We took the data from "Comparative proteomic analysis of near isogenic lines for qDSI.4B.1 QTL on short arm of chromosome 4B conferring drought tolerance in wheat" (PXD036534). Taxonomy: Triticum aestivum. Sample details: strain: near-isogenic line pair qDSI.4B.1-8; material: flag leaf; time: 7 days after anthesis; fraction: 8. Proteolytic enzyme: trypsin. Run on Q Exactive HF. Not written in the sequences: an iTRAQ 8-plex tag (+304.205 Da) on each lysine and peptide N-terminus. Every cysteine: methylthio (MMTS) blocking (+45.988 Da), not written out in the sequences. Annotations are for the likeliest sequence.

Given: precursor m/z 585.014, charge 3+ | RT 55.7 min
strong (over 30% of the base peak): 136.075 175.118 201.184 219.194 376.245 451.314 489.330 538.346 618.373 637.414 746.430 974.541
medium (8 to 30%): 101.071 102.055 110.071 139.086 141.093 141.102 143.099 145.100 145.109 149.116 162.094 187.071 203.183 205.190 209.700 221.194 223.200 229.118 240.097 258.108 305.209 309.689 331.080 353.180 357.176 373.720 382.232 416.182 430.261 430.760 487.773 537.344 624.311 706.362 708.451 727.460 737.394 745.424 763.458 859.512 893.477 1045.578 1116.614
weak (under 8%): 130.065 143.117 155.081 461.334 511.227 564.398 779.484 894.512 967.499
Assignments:
451.314	y1 +K
538.346	y2 +S
637.414	y3 +V
708.451	y4 +A
779.484	y5 +A
894.512	y6 +D
376.245	b1 +A
489.330	b2 +L
618.373	b3 +E
746.430	b4 +Q
859.512	b5 +L
974.541	b6 +D
1045.578	b7 +A
1116.614	b8 +A
461.334	a2
187.071	internal DA
229.118	internal LD
240.097	internal EQ-18
258.108	internal EQ
357.176	internal QLD
101.071	Imm-Q
102.055	Imm-E
305.209	cleaved tag
Best match: ALEQLDAAVSK - 99%
Calculated monoisotopic mass: 1752.0243 Da
Share of listed intensity explained: 53%
Backbone bonds with an ion: 10 of 10
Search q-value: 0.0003
Neutral mass: 1752.020 Da
Residues the ladder does not order: none